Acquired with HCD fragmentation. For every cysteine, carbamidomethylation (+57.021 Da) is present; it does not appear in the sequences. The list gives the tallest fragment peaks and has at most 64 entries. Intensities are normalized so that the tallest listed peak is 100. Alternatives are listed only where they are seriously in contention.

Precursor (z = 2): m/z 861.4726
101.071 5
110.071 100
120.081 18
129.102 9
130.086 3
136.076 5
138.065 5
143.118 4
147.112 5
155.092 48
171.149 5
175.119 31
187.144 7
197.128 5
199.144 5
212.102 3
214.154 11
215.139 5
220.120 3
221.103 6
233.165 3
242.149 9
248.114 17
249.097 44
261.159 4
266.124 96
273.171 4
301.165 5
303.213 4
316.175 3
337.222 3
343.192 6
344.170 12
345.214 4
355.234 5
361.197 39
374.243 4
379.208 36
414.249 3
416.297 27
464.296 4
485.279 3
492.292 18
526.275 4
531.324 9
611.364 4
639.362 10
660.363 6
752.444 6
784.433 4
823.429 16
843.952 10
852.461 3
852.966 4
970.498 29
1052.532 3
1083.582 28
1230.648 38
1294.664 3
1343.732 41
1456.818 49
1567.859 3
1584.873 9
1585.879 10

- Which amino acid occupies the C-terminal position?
  Arginine, written R.

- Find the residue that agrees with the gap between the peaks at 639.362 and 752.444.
  The gap is 113.082, which matches leucine or isoleucine (L/I), residue mass 113.084.

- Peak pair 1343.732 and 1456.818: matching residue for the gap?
  With a residue mass of 113.084, leucine or isoleucine (L/I) matches the gap of 113.086.

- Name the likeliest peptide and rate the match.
  HQILFLFYEDIKR
Match confidence: confident

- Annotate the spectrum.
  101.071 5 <Imm-Q>
110.071 100 <Imm-H>
120.081 18 <Imm-F>
129.102 9 <none>
130.086 3 <none>
136.076 5 <Imm-Y>
138.065 5 <none>
143.118 4 <none>
147.112 5 <none>
155.092 48 <none>
171.149 5 <none>
175.119 31 <y1>
187.144 7 <none>
197.128 5 <none>
199.144 5 <none>
212.102 3 <none>
214.154 11 <internal QI-CO>
215.139 5 <none>
220.120 3 <none>
221.103 6 <none>
233.165 3 <internal LF-CO>
242.149 9 <internal QI>
248.114 17 <b2-H2O>
249.097 44 <b2-NH3>
261.159 4 <internal LF>
266.124 96 <b2>
273.171 4 <none>
301.165 5 <none>
303.213 4 <y2>
316.175 3 <none>
337.222 3 <none>
343.192 6 <none>
344.170 12 <none>
345.214 4 <none>
355.234 5 <internal QIL>
361.197 39 <b3-H2O>
374.243 4 <internal ILF>
379.208 36 <b3>
414.249 3 <none>
416.297 27 <y3>
464.296 4 <a4>
485.279 3 <none>
492.292 18 <b4>
526.275 4 <none>
531.324 9 <y4>
611.364 4 <a5>
639.362 10 <b5>
660.363 6 <y5>
752.444 6 <b6>
784.433 4 <y12-NH3 2+>
823.429 16 <y6>
843.952 10 <none>
852.461 3 <parent-H2O 2+>
852.966 4 <parent-H2O 2+ iso1>
970.498 29 <y7>
1052.532 3 <none>
1083.582 28 <y8>
1230.648 38 <y9>
1294.664 3 <none>
1343.732 41 <y10>
1456.818 49 <y11>
1567.859 3 <y12-NH3>
1584.873 9 <y12>
1585.879 10 <y12 iso1>

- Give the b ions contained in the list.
  b2, b3, b4, b5 and b6.

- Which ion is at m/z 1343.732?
  m/z: 1343.732 | Ion: y10 | Description: the last 10 residues (LFLFYEDIKR), charge 1+

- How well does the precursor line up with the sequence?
  Calculated m/z: 861.4723; error: +0.3 ppm.